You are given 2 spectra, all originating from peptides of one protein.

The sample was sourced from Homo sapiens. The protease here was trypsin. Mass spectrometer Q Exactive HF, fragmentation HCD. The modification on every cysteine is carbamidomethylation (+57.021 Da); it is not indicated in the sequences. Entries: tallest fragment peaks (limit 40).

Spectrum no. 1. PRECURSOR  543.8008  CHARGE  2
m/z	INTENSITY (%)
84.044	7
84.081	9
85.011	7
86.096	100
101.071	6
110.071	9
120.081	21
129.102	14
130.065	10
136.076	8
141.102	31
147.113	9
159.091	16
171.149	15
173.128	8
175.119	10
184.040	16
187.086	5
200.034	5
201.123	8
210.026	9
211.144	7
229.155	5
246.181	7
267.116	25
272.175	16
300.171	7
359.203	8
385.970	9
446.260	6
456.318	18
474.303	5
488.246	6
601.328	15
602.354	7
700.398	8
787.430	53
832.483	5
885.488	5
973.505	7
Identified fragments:
- y1 +R, 175.12
- y2 +P, 272.18
- y3 +S, 359.20
- y4 +E, 488.25
- y5 +L, 601.33
- y6 +V, 700.40
- y7 +S, 787.43
- y8 +W, 973.51
- b2 +IW, 300.17
- E-H2O immonium, 84.04
- L/I immonium, 86.10
- W immonium, 159.09
Match: IWSVLESPR
Estimated probability: 99%
Next best: n/a

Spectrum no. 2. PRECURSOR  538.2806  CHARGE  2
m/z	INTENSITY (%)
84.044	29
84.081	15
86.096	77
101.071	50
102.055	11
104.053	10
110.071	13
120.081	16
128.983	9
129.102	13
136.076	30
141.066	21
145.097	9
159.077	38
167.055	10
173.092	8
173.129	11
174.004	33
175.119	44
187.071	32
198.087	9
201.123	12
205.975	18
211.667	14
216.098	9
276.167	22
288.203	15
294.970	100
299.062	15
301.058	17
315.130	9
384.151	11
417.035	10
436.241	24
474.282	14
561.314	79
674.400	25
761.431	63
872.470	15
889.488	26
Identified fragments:
- y1 +R, 175.12
- y2 +L, 288.20
- y3 +W, 474.28
- y4 +S, 561.31
- y5 +I, 674.40
- y6 +S, 761.43
- y7 +Q, 889.49
- b2 +GE, 187.07
- b3 +Q, 315.13
- y7-NH3, 872.47
- y7-H2O²⁺, 436.24
- b4-H2O, 384.15
- a2, 159.08
- internal SI-CO, 173.13
- internal QS-H2O, 198.09
- internal SI, 201.12
- internal QS, 216.10
- E-H2O immonium, 84.04
- L/I immonium, 86.10
- Q immonium, 101.07
- E immonium, 102.06
Match: GEQSISWLR
Estimated probability: 99%
Next best: n/a

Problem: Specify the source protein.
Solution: MAM domain-containing protein 2 (MAMDC2, Q7Z304).

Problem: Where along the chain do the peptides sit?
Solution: IWSVLESPR (443-451), GEQSISWLR (617-625).

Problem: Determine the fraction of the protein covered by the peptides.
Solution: 3% coverage, from 18 of 686 residues.